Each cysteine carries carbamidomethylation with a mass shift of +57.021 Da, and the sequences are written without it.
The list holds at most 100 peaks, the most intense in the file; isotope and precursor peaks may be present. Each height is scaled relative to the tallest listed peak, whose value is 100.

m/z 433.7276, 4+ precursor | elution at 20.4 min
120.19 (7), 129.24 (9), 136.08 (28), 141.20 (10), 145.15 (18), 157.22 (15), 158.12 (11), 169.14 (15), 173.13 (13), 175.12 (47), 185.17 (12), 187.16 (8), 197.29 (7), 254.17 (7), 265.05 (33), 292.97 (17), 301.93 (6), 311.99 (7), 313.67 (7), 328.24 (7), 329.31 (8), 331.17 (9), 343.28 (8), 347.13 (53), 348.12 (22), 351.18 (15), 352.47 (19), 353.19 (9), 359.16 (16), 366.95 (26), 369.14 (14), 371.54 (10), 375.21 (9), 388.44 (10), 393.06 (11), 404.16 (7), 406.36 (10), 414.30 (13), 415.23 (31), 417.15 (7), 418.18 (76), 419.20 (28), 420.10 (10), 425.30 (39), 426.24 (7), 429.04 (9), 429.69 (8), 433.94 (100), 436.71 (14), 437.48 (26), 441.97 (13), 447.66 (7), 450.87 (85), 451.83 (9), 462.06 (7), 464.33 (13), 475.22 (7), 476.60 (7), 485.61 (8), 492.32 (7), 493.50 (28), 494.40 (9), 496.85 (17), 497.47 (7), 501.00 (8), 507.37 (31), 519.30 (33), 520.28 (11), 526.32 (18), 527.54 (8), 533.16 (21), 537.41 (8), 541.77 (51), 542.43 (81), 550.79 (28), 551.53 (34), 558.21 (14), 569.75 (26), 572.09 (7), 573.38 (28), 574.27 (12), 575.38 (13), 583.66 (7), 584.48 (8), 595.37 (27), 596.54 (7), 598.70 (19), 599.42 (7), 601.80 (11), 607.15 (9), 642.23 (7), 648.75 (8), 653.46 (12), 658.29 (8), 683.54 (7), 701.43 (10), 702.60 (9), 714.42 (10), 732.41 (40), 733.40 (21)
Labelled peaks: 175.12 [y_1 +R]; 347.13 [y_3 +GD]; 418.18 [y_4 +A]; 519.30 [y_5 +T]; 501.00 [y_10²⁺]; 569.75 [y_11²⁺ +H]; 187.16 [b_2 +VS]; 343.28 [b_3 +R]; 595.37 [b_5 +HD]; 732.41 [b_6 +H]; 366.95 [b_6²⁺]; 415.23 [b_7²⁺ +P]; 450.87 [b_8²⁺ +A]; 507.37 [b_9²⁺ +I]; 550.79 [b_10²⁺ +S]; 169.14 [b_2-H2O]; 419.20 [y_4 iso1]; 520.28 [y_5 iso1]; 596.54 [b_5 iso1]; 733.40 [b_6 iso1]
Best match: VSRHDHPAISLTAGDR
Confidence: 99%
Other contenders: nothing close
Elemental formula: C72H118N26O24
Calculated monoisotopic mass: 1730.8812 Da
Intensity explained: 34%
Bond coverage: 12 of 15
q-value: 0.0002
Observed mass: 1730.881 Da

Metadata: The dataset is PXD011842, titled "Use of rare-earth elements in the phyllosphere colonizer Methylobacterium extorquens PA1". The analysed material came from Methylorubrum extorquens PA1. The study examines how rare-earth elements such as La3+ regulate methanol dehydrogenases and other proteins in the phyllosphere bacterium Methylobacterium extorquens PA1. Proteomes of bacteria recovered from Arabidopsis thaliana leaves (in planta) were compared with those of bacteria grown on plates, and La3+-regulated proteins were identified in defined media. Recorded for this sample: strain: PA1; material: bacterial cells. Digestion: trypsin. Instrument: Orbitrap Fusion (fragmentation by HCD). Expect fragment mass errors of up to 0.5 m/z.